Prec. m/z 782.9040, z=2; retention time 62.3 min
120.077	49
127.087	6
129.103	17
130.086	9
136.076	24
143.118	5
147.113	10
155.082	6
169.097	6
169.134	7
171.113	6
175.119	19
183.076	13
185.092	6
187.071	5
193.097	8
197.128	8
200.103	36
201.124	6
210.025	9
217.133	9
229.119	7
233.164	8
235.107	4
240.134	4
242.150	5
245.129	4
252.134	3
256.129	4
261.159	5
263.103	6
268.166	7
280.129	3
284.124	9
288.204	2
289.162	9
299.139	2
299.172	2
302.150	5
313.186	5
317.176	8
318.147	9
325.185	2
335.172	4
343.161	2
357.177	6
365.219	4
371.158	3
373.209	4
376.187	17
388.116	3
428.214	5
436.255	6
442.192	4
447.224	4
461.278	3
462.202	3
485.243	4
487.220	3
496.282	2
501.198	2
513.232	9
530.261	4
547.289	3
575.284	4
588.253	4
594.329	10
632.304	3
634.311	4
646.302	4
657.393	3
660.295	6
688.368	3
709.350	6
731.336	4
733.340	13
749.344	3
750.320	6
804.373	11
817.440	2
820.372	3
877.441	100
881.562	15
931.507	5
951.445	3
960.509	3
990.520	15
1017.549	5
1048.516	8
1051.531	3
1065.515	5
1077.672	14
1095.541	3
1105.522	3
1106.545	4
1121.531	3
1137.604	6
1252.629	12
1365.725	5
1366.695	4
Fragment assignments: {"147.113": "y1", "365.219": "y3", "436.255": "y4", "594.329": "y6", "709.350": "y7", "877.441": "y9", "990.520": "y10", "1137.604": "y11", "1252.629": "y12", "1365.725": "y13", "200.103": "b2", "313.186": "b3", "428.214": "b4", "575.284": "b5", "688.368": "b6", "129.103": "y1-H2O", "130.086": "y1-NH3", "201.124": "y2-NH3", "183.076": "b2-NH3", "547.289": "a5", "284.124": "PAD internal", "357.177": "QLD internal", "371.158": "PADS internal", "376.187": "LDF internal", "442.192": "PADSA internal", "513.232": "PADSAA internal"}
Call: AQLDFIPADSAAFAK
Conf.: 99%
Also possible: -
Monoisotopic mass: 1563.7933 Da; Precursor mass error: +0.1 ppm; Intensity explained: 41%; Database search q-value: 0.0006; Source protein: AcT domain-containing protein (MELA_02028, A0A564ZKD2); Position in protein: 48-62; Organism: Candidatus Methylomirabilis; Residues whose order the peaks leave open: A1-Q2, P7-A8, S10-A11, F13-A14

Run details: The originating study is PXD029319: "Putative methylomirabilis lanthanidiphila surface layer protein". Material from Candidatus Methylomirabilis lanthanidiphila was analysed. Sample details: material: enriched S-layer patches from bioreactor enrichment culture; medium: nitrite mineral medium with methane; extract: S-layer enrichment (SDS boiling, ultracentrifugation). For digestion, trypsin was used. Note that the instrument was Q Exactive.